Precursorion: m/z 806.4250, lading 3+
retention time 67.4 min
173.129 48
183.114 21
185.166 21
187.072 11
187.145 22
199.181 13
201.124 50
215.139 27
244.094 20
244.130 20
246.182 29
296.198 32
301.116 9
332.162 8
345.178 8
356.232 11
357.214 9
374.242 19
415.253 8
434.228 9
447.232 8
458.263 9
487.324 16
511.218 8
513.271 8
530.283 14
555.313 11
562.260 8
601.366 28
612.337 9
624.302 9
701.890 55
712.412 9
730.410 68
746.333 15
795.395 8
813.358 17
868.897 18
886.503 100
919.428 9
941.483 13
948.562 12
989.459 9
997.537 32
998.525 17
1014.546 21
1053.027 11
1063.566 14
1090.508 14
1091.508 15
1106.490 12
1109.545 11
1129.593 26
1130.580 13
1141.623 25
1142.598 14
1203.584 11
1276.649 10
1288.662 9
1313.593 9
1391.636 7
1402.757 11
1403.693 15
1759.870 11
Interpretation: VTLTDKPLGTDFDQGVENLQVK
How sure: 99%
Alternative assignments: none
Mods: none
Elemental formula: C106H173N27O37
Calculated mass: 2416.2486 Da
Protein's organism: Plasmodium falciparum
Neutral mass: 2416.253 Da
Peak assignments: 173.129 -> a2 | 183.114 -> b2-H2O | 187.145 -> internal-TL-CO | 201.124 -> b2 | 215.139 -> internal-TL | 244.094 -> internal-DQ | 244.130 -> internal-DK | 246.182 -> y2 | 296.198 -> b3-H2O | 301.116 -> internal-DQG | 345.178 -> internal-TDK | 356.232 -> y3-H2O | 357.214 -> y3-NH3 | 374.242 -> y3 | 415.253 -> b4 | 458.263 -> internal-LTDK | 487.324 -> y4 | 530.283 -> b5 | 601.366 -> y5 | 712.412 -> y6-H2O | 730.410 -> y6 | 886.503 -> y8 | 997.537 -> y9-NH3 | 1014.546 -> y9 | 1129.593 -> y10 | 1141.623 -> b11 | 1276.649 -> y11 | 1288.662 -> b12 | 1403.693 -> b13 | 1759.870 -> y16

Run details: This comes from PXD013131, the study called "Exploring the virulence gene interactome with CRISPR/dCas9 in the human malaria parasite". The biological source of the sample is Plasmodium falciparum 3D7. Digestion was done with trypsin. Setup: Q Exactive HF-X, HCD.